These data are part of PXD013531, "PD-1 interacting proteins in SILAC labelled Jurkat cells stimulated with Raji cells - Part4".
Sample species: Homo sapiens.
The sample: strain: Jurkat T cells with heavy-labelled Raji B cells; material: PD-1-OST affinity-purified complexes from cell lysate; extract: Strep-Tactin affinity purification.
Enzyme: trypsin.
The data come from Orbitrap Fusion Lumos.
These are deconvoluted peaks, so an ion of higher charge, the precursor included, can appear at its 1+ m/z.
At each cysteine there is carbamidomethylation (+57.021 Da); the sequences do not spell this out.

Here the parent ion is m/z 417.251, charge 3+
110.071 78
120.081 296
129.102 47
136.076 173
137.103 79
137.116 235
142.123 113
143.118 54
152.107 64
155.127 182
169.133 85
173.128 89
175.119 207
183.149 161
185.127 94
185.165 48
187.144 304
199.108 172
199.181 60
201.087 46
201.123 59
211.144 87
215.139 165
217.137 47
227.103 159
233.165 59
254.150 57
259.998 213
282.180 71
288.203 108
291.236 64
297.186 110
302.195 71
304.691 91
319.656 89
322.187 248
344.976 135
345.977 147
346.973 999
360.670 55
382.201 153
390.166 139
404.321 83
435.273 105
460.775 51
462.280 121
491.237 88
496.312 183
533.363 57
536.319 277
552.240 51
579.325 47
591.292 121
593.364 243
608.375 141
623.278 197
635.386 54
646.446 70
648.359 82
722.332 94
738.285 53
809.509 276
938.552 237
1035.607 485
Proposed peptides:
1. LTPEYLELK[+8.0142]K[+8.0142] (99%)
Modifications: a heavy SILAC label on K9 and a heavy SILAC label on K10
Calculated mass: 1248.7300 Da
Bonds covered: 8 of 9
Protein match: Erlin-1 (ERLIN1, O75477)
Protein positions: 278-287
Observed mass: 1248.731 Da
Order not shown by the fragments: L1-T2
Peak annotations:
110.071 78 n/a
120.081 296 n/a
129.102 47 n/a
136.076 173 imm Y
137.103 79 n/a
137.116 235 y1-H2O+
142.123 113 n/a
143.118 54 n/a
152.107 64 n/a
155.127 182 y1+
169.133 85 n/a
173.128 89 n/a
175.119 207 n/a
183.149 161 n/a
185.127 94 n/a
185.165 48 n/a
187.144 304 a2+
199.108 172 n/a
199.181 60 n/a
201.087 46 n/a
201.123 59 n/a
211.144 87 n/a
215.139 165 b2+
217.137 47 n/a
227.103 159 n/a
233.165 59 n/a
254.150 57 n/a
259.998 213 n/a
282.180 71 n/a
288.203 108 n/a
291.236 64 y2+
297.186 110 n/a
302.195 71 n/a
304.691 91 n/a
319.656 89 n/a
322.187 248 n/a
344.976 135 n/a
345.977 147 n/a
346.973 999 n/a
360.670 55 n/a
382.201 153 n/a
390.166 139 int. PEY
404.321 83 y3+
435.273 105 n/a
460.775 51 y7-H2O++
462.280 121 n/a
491.237 88 n/a
496.312 183 n/a
533.363 57 y4+
536.319 277 n/a
552.240 51 n/a
579.325 47 n/a
591.292 121 n/a
593.364 243 n/a
608.375 141 n/a
623.278 197 n/a
635.386 54 n/a
646.446 70 y5+
648.359 82 n/a
722.332 94 n/a
738.285 53 n/a
809.509 276 y6+
938.552 237 y7+
1035.607 485 y8+